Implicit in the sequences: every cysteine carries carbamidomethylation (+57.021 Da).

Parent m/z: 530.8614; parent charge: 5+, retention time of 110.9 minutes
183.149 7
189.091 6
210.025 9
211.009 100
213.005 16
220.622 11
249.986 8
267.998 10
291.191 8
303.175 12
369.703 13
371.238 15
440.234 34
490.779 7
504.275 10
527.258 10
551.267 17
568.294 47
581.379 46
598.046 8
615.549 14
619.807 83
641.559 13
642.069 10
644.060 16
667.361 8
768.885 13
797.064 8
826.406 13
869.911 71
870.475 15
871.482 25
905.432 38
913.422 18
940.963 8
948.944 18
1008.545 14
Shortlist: {"SSSDAIREEMHRLVEGDAVQHQR": 0.90}
Molecular formula: C107H176N38O39S | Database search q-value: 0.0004 | Neutral mass: 2649.271 Da | Stretches of unproven order: D4-D17, Q22-R23
Fragment matches: y3++ = 220.622 | y2+ = 303.175 | y6++ = 369.703 | y3+ = 440.234 | precursor-H2O^5 = 527.258 | y4-NH3+ = 551.267 | y4+ = 568.294 | y5+ = 667.361 | y20+++ = 797.064

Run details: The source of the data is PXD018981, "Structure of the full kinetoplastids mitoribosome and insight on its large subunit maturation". Species in the dataset: Leishmania tarentolae and Trypanosoma cruzi cruzi. The protein sample was treated with trypsin for digestion. Tandem mass spectra were obtained on Q Exactive.